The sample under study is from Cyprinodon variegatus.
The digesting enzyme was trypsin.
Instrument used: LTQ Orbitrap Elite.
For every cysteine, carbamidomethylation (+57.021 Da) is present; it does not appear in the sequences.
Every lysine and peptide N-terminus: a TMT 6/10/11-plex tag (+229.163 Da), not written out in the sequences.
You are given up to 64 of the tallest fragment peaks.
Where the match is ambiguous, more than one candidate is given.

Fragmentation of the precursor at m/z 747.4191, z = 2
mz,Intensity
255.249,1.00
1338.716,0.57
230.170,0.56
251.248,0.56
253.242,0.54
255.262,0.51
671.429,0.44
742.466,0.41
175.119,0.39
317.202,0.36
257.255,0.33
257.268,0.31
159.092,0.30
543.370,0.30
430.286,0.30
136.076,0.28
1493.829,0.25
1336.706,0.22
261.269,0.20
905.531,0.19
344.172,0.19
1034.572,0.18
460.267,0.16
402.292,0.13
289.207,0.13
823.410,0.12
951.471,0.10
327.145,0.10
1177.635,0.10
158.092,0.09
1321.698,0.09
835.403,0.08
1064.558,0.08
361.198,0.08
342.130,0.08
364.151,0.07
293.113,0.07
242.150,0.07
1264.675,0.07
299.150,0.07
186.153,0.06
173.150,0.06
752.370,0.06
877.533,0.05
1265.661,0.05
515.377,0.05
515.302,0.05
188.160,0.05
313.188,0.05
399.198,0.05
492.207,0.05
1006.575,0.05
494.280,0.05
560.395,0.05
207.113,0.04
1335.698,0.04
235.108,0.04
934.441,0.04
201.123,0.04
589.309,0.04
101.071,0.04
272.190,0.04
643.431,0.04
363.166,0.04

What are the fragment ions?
{"101.071": "imm(Q)", "136.076": "imm(Y)", "158.092": "y1-17", "159.092": "imm(W)", "175.119": "y1", "207.113": "int. AY-28", "230.170": "whole tag", "235.108": "int. AY", "242.150": "int. LQ", "289.207": "a1", "293.113": "int. YE", "313.188": "int. LQA", "317.202": "b1", "344.172": "y2-17", "361.198": "y2", "363.166": "int. QAY", "364.151": "int. AYE", "402.292": "a2", "430.286": "b2", "460.267": "y3", "492.207": "int. QAYE", "515.377": "a3", "543.370": "b3", "589.309": "y4", "643.431": "a4", "671.429": "b4", "742.466": "b5", "752.370": "y5", "823.410": "y6", "877.533": "a6", "905.531": "b6", "934.441": "y7-17", "951.471": "y7", "1006.575": "a7", "1034.572": "b7", "1064.558": "y8", "1177.635": "y9", "1493.829": "parent"}

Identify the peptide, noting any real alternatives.
SLLQAYEVWR
Conf.: near certain